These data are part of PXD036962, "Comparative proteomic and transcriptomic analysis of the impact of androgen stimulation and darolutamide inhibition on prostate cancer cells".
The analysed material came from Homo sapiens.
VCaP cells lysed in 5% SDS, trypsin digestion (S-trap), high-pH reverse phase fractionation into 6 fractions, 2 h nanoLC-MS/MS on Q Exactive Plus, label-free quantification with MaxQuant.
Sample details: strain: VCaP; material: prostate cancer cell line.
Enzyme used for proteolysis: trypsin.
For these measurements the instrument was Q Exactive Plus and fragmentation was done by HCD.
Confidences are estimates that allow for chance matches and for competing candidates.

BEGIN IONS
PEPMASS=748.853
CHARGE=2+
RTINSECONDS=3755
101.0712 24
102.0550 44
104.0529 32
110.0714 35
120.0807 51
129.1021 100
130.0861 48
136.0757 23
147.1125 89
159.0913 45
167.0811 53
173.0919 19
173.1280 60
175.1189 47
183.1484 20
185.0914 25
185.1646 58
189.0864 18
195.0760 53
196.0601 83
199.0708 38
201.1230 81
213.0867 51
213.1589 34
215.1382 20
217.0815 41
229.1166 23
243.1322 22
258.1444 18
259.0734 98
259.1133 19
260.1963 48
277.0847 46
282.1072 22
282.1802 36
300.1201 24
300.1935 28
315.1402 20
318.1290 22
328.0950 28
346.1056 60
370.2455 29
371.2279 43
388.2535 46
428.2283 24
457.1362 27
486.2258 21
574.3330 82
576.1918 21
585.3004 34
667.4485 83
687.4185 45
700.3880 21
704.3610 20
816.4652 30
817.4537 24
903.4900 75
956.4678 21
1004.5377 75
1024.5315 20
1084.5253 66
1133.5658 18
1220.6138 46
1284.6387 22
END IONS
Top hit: EM(+15.99)SETSELWQIK
Estimated confidence: firm
Monoisotopic mass: 1495.6865 Da; Bonds covered: 9 of 11; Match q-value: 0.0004; Taxon: Homo sapiens; Measured neutral mass: 1495.691 Da
Peak annotations:
147.1125 → y_1 +K
260.1963 → y_2 +I
388.2535 → y_3 +Q
574.3330 → y_4 +W
687.4185 → y_5 +L
816.4652 → y_6 +E
903.4900 → y_7 +S
1004.5377 → y_8 +T
1220.6138 → y_10 +SE
277.0847 → b_2 +EM(+15.99)
129.1021 → y_1-18
130.0861 → y_1-17
370.2455 → y_3-18
371.2279 → y_3-17
213.0867 → b_2-64
259.0734 → b_2-18
300.1201 → b_3-64
346.1056 → b_3-18
576.1918 → b_5-18
102.0550 → a_1
318.1290 → internal-SET
428.2283 → internal-LWQ
101.0712 → immonium Q
104.0529 → immonium M
159.0913 → immonium W